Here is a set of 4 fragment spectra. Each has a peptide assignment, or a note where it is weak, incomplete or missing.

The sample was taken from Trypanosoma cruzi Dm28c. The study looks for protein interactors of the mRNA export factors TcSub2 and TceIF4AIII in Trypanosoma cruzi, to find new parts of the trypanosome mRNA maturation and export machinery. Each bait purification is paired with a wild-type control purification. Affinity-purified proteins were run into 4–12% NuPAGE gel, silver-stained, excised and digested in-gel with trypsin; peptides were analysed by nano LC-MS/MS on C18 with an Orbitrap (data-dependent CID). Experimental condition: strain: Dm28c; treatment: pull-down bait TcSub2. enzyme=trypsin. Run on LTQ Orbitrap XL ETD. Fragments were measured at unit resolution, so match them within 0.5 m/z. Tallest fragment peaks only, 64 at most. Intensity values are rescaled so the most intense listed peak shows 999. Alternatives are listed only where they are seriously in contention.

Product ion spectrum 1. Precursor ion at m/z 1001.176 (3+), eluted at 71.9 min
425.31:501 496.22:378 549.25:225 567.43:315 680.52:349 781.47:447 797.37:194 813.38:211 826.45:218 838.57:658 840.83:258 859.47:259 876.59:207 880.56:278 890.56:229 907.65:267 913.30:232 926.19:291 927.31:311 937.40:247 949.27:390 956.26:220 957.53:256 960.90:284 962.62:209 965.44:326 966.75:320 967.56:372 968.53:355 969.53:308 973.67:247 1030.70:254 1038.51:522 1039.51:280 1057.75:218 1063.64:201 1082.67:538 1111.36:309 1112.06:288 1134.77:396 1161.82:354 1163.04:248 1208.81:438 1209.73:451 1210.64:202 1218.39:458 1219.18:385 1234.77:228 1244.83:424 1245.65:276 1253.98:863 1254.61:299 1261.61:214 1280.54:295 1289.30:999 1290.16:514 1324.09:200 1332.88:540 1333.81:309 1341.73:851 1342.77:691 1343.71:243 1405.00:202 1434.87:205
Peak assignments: b(26)^2+ = 1289.30; b(25)^2+ = 1253.98; y(8) = 838.57; b(27)^2+ = 1332.88; b(21)^2+ = 1082.67; y(10) = 1038.51; y(3) = 425.31; b(24)^2+ = 1218.39; y(7) = 781.47; y(12) = 1208.81; b(10) = 1134.77; y(4) = 496.22; y(9) = 967.56; b(23)^2+ = 1161.82; y(6) = 680.52; y(5) = 567.43; b(22)^2+ = 1111.36; y(10) M+1 = 1039.51; b(19)-18^2+ = 973.67; b(9) = 1063.64; b(15)^2+ = 797.37
Peptide: LEQLHDTLIAAAETSAEGLAEGTLAASYR
ID confidence: 0.99
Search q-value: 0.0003
Protein: Uncharacterized protein (TCDM_08797, V5BBG5)
Stretches of unproven order: L1-I9, A11-S15, A16-E17, G18-L19, Y28-R29

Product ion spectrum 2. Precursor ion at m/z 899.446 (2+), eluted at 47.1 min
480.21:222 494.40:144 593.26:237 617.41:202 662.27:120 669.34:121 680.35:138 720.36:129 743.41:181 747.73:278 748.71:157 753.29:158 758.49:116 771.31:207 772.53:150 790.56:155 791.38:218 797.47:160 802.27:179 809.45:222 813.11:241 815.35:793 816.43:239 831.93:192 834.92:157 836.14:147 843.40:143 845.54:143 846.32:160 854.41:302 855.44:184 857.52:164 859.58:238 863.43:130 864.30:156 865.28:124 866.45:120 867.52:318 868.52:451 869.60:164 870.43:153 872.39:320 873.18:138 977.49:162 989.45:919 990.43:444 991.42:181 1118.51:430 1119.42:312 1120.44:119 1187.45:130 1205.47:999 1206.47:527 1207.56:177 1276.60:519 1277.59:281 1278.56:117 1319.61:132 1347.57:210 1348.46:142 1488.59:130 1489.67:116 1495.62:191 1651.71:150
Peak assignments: y(11) = 1205.47; y(9) = 989.45; y(7) = 815.35; y(11) M+1 = 1206.47; y(12) = 1276.60; y(9) M+1 = 990.43; y(10) = 1118.51; y(10) M+1 = 1119.42; y(12) M+1 = 1277.59; y(14)^2+ = 747.73; y(7) M+1 = 816.43; b(6) = 593.26; y(4) = 480.21; b(8) = 809.45; b(8)-18 = 791.38; y(13) = 1347.57; y(5) = 617.41; y(15)^2+ or y(7)-18 = 797.47; b(16) = 1651.71; y(13) M+1 = 1348.46; b(7) = 680.35; b(15) = 1488.59; b(7)-18 = 662.27; b(15) M+1 = 1489.67
Peptide: GFVFAASESSPTHGLYK
ID confidence: 0.99
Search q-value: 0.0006
Protein: Uncharacterized protein (TCDM_08797, V5BBG5)
Stretches of unproven order: G1-V3, P11-T12, G14-L15

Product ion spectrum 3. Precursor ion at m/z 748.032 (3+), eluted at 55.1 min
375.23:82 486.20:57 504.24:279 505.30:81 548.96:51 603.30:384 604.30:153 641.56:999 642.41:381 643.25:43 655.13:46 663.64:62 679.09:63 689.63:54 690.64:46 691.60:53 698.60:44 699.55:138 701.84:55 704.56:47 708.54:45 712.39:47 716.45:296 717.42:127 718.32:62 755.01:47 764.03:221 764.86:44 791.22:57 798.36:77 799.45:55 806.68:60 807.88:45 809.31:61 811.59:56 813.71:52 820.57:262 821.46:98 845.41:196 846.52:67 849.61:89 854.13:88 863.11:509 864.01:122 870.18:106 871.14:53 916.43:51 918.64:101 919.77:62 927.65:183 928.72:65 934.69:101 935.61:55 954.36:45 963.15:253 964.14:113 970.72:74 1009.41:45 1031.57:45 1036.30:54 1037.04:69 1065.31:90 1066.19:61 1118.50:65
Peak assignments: y(15)^2+ = 863.11; y(5) = 603.30; y(6) = 716.45; y(4) = 504.24; b(15)^2+ = 820.57; y(17)^2+ = 963.15; b(14)^2+ = 764.03; y(7) = 845.41; y(16)^2+ = 927.65; y(5) M+1 = 604.30; b(13)^2+ = 699.55; y(6) M+1 = 717.42; b(16)^2+ = 870.18; y(16)-18^2+ = 918.64; b(17)^2+ = 934.69; y(19)^2+ = 1065.31; y(15)-18^2+ = 854.13; y(3) = 375.23; y(4) M+1 = 505.30; y(7) M+1 = 846.52; y(10) = 1118.50; y(4)-18 = 486.20; y(8) = 916.43; y(9) = 1031.57
Peptide: LGFAEPLHQMSDAELVEAER
ID confidence: 0.99
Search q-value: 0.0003
Protein: Uncharacterized protein (TCDM_08797, V5BBG5)
Stretches of unproven order: G2-F3, P6-M10, A18-R20

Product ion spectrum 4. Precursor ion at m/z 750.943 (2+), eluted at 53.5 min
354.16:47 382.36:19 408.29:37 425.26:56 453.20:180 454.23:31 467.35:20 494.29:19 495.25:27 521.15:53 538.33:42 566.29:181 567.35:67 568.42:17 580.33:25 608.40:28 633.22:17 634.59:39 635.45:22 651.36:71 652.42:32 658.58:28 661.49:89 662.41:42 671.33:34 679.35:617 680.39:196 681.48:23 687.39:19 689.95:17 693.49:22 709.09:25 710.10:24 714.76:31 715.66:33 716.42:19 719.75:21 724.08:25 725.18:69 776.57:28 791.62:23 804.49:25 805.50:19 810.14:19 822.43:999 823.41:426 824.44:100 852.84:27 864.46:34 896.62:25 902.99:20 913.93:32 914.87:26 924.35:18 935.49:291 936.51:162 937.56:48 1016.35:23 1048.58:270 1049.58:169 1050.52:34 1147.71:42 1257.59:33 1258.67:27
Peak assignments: y(8) = 822.43; b(8) = 679.35; y(8) M+1 = 823.41; y(9) = 935.49; y(10) = 1048.58; b(8) M+1 = 680.39; b(7) = 566.29; b(6) = 453.20; y(10) M+1 = 1049.58; y(9) M+1 = 936.51; b(8)-18 = 661.49; a(8) = 651.36; b(7) M+1 = 567.35; a(6) = 425.26; b(5) = 354.16; b(8)-18 M+1 = 662.41; y(11) = 1147.71; a(7) = 538.33; b(14) = 1257.59; b(6) M+1 = 454.23; b(14) M+1 = 1258.67; y(8)-18 = 804.49
Peptide: AGGPAVILPPPSSLPK
ID confidence: 0.50
Other candidates: AGGPAVLLPPPSSLPK (prob. 0.50)